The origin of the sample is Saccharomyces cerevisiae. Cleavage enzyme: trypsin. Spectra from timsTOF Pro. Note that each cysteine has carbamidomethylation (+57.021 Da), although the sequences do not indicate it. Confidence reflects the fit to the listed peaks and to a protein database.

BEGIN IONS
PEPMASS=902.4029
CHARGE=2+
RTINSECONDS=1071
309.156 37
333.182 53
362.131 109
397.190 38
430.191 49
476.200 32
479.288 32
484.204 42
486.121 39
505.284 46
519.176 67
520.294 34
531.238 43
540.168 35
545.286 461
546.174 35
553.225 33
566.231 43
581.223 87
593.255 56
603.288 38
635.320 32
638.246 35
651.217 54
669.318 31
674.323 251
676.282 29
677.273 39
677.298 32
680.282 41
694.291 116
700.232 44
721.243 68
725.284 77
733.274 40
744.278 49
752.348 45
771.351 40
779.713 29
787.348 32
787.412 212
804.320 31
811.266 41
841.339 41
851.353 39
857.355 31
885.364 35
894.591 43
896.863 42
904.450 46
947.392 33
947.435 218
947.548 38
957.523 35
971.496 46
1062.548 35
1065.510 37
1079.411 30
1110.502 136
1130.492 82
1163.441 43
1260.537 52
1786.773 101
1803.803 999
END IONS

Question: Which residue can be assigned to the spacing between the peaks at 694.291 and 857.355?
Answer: It works out to 163.064, which fits tyrosine (Y) (residue mass 163.063).

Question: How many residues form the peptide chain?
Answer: Its length is 14 residues.

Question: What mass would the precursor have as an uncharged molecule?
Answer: 1802.791 Da [(m/z − 1.00728) × 2].

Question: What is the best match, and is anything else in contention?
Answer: {"YTDSNLYCLEPCIR": 0.99}

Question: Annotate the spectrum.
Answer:
y4: 545.286
y5: 674.323
y6: 787.412
y7: 947.435
y8: 1110.502
y10^2: 669.318
b5: 581.223
b6: 694.291
b7: 857.355
b9: 1130.492
y9-18^2: 603.288
b3-18: 362.131
b6-18: 676.282
b6-17: 677.273
a5: 553.225
p: 1803.803
int(DSNL): 430.191

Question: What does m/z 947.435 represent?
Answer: For m/z 947.435, the assignment is y7: the last 7 residues (CLEPCIR), charge 1+.

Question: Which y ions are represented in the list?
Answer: y4, y5, y6, y7, y8 and y10.

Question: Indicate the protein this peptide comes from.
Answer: Maintenance of telomere capping protein 5 (MTC5, Q03897), residues 521 to 534.

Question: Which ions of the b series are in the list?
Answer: b5, b6, b7 and b9.